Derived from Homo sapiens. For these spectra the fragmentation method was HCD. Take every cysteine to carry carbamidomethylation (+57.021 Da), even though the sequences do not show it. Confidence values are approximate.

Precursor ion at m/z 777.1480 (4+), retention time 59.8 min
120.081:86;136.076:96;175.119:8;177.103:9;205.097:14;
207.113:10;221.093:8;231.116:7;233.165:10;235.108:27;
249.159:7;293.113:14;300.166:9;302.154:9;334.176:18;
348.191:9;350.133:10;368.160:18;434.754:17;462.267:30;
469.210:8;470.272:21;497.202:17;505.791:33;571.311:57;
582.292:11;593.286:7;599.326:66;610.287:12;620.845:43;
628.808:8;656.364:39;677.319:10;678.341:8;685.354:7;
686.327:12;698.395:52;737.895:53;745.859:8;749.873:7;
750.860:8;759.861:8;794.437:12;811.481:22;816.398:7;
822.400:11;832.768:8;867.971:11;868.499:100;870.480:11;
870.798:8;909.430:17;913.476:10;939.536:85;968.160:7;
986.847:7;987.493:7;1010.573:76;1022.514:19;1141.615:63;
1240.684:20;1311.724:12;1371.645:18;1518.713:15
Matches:
1. FGYELSSGTKETAFIYAVMAAGLVHSVTR	99%
PTMs: none
Chemical formula: C141H217N35O42S
Theoretical neutral mass: 3104.5641 Da
Matched intensity: 90%
Protein: Protein Wnt-16 (WNT16, Q9UBV4)
Organism: Homo sapiens
Observed mass: 3104.563 Da
Peak annotations:
120.081 → imm(F)
136.076 → imm(Y)
175.119 → y1
177.103 → a2
205.097 → b2
207.113 → internal YA-28
221.093 → internal GY
231.116 → internal VM
235.108 → internal YA
293.113 → internal YE
300.166 → y5(2+)
302.154 → internal AVM
334.176 → internal YAV
348.191 → internal IYA
350.133 → internal GYE
368.160 → b3
434.754 → y8(2+)
462.267 → y4
469.210 → a4
470.272 → y9(2+)
497.202 → b4
505.791 → y10(2+)
571.311 → y11(2+)
582.292 → a5
599.326 → y5
610.287 → b5
620.845 → y12(2+)
656.364 → y13(2+)
677.319 → b13-18(2+)
686.327 → b13(2+)
698.395 → y6
737.895 → y14(2+)
750.860 → b14-18(2+)
759.861 → b14(2+)
794.437 → y15(2+)
811.481 → y7
816.398 → b15(2+)
832.768 → y24(3+)
867.971 → y16(2+)
868.499 → y8
913.476 → y26(3+)
939.536 → y9
986.847 → y28(3+)
1010.573 → y10
1141.615 → y11
1240.684 → y12
1311.724 → y13
1371.645 → b13
1518.713 → b14